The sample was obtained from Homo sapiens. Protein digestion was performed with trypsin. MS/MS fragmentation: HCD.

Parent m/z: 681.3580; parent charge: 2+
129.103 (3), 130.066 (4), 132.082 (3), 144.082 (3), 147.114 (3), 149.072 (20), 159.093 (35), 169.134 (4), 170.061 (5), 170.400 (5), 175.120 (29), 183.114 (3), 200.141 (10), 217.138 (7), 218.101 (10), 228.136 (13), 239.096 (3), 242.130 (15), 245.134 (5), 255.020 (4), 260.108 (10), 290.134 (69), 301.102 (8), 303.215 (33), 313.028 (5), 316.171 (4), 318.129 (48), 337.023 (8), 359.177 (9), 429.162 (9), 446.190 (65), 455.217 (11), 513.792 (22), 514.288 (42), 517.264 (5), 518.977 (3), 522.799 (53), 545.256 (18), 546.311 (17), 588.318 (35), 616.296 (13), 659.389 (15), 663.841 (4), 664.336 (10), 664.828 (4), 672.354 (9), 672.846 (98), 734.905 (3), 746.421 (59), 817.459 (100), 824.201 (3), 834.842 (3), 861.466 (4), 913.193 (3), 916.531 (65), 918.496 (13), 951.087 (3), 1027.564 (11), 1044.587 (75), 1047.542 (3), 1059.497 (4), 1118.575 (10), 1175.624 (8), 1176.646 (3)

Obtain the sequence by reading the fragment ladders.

In neutral form, the 2+ precursor at m/z 681.3580 has a mass of 1360.701 Da.

Reading the y ions from the C-terminus, with water plus a proton (19.018) as the start:
y1 175.120: +156.102 = R
y2 303.215: +128.095 = K
y 659.389: +356.174 = a gap, not read here
y 746.421: +87.032 = S
y 817.459: +71.038 = A
y 916.531: +99.072 = V
y 1044.587: +128.056 = Q
y 1175.624: +131.037 = M
The whole peptide (MH+) lies 186.08 above the last y ion, matching W

b series (read from the N-terminus; start 1.007, a proton):
b2 318.129: +317.122 = a gap that may be M + W (this step gives no order)
b3 446.190: +128.061 = Q
b4 545.256: +99.066 = V
b5 616.296: +71.040 = A
b 1059.497: +443.201 = a gap, not read here
Taking water and the last b ion from MH+ leaves 284.20 = a gap that may be K + R (this step gives no order)

These steps get as far as WMQVAS[356.174 Da]KR, leaving the gaps open.

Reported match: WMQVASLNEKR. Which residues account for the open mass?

LNE accounts for the 356.174 gap (calc. 356.170).
Calculated mass 1360.692 Da; observed 1360.701 Da.

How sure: 0.99
Peak assignments:
175.120  y1
303.215  y2
659.389  y5
746.421  y6
817.459  y7
916.531  y8
1044.587  y9
522.799  y9 2+
1175.624  y10
588.318  y10 2+
318.129  b2
446.190  b3
545.256  b4
616.296  b5
1059.497  b9
1027.564  y9-NH3
513.792  y9-H2O 2+
514.288  y9-NH3 2+
429.162  b3-NH3
290.134  a2
517.264  a4
672.354  p-H2O 2+
672.846  p-NH3 2+
200.141  int(QV-CO)
228.136  int(QV)
260.108  int(MQ)
359.177  int(MQV)
159.093  imm(W)